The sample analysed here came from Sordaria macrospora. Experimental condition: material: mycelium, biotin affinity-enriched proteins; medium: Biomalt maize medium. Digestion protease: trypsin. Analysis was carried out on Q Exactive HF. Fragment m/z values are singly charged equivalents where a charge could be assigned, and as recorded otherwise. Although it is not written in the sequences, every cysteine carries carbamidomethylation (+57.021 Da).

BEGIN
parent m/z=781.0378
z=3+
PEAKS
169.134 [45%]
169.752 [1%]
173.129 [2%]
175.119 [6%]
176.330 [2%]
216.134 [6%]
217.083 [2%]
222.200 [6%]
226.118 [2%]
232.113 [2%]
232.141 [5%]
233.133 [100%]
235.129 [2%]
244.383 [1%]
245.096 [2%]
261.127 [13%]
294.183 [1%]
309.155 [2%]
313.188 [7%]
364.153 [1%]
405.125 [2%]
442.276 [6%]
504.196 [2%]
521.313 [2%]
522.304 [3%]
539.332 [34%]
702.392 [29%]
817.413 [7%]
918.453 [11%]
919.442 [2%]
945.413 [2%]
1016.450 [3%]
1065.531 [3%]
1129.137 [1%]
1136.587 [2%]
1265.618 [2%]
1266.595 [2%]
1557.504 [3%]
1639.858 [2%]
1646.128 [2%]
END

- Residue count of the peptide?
  It has 20 residues.

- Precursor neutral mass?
  Multiplying (m/z − 1.00728) by 3 gives a neutral mass of 2340.092 Da.

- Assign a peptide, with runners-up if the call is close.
  M(+15.99)IPSKPM(+15.99)CVEAFTDYPPLGR (prob. 0.99)

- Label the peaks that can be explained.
  y(1) = 175.12; y(2) = 232.14; y(4) = 442.28; y(5) = 539.33; y(6) = 702.39; y(7) = 817.41; y(9) = 1065.53; y(10) = 1136.59; y(11) = 1265.62; b(2) = 261.13; y(5)-NH3 = 522.30; b(3)-CH4SO = 294.18; a(2) = 233.13; internal SK = 216.13; internal TD = 217.08; internal PM(+15.99) = 245.10; internal PSK = 313.19; internal FTD = 364.15; internal PM(+15.99)C = 405.13; internal PM(+15.99)CV = 504.20

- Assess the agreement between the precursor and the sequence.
  A theoretical m/z of 781.0390 puts the error at -1.6 ppm.

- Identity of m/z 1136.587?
  That's y(10) at m/z 1136.587, in other words the last 10 residues (AFTDYPPLGR), charge 1+.